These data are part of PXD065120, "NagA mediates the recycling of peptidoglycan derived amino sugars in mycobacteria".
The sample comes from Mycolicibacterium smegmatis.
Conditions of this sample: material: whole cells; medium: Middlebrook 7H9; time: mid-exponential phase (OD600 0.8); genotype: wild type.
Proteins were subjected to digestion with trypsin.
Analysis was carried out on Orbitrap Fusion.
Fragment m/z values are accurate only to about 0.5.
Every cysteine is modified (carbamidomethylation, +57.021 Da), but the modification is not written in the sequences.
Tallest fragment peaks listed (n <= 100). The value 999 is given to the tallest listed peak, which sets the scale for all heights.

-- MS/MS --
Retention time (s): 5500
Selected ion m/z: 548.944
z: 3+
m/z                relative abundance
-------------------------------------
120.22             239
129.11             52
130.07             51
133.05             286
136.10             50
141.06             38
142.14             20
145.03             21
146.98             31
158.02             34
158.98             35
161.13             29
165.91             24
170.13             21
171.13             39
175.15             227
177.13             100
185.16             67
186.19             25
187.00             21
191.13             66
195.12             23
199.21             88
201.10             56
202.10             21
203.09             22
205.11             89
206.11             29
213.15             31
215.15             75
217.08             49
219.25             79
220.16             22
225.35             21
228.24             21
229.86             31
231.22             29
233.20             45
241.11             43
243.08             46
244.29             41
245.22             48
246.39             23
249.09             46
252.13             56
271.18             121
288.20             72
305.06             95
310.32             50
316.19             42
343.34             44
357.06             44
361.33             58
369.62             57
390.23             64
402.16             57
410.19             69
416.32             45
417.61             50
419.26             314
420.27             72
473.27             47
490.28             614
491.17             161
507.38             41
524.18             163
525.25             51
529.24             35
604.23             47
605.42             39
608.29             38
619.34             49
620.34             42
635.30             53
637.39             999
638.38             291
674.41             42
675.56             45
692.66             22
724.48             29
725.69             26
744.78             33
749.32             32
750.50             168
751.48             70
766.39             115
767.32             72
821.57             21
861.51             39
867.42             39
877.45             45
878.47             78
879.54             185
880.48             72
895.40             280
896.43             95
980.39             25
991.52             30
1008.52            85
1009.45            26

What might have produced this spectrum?
GSQHNLEEIFAMLR
Conf.: high, 99%
Other possibilities: nothing close

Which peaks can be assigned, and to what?
120.22: immonium F
145.03: b_2
175.15: y_1
271.18: y_2-NH3
288.20: y_2
410.19: b_4
419.26: y_3
420.27: y_3 M+1
490.28: y_4
491.17: y_4 M+1
524.18: b_5
525.25: b_5 M+1
637.39: y_5
638.38: y_5 M+1
750.50: y_6
751.48: y_6 M+1
766.39: b_7
767.32: b_7 M+1
879.54: y_7
880.48: y_7 M+1
895.40: b_8
896.43: b_8 M+1
1008.52: y_8 or b_9

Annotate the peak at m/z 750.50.
m/z 750.50 is labelled y_6, which refers to the last 6 residues (IFAMLR), charge 1+.

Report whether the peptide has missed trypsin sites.
Count: 0.